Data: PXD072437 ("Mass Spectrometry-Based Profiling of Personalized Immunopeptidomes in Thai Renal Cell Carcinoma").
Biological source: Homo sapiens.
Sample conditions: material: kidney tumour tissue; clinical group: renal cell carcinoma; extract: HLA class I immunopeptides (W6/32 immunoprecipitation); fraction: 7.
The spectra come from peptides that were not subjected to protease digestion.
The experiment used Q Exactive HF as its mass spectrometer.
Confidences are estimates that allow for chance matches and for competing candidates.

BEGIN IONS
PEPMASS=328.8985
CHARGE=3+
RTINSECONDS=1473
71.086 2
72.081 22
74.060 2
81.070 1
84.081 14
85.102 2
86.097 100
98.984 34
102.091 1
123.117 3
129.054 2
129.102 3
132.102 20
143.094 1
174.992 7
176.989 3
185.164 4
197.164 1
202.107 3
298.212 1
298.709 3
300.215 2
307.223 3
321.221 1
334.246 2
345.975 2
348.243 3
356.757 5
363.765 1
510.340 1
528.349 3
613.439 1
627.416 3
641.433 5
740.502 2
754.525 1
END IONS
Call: KLKTGLIVL
Match probability: 0.75
Close rivals: SKAKILLVL 0.05
The evidence is split between these peptides.
Measured neutral mass: 983.674 Da
Peaks accounted for, assuming the first:
- immonium V, 72.081
- immonium T, 74.060
- immonium K-NH3, 84.081
- immonium L/I, 86.097
- y1+, 132.102
- b6++, 321.221
- b5-H2O+, 510.340
- b5+, 528.349
- a6+, 613.439
- b6+, 641.433
- b7+, 754.525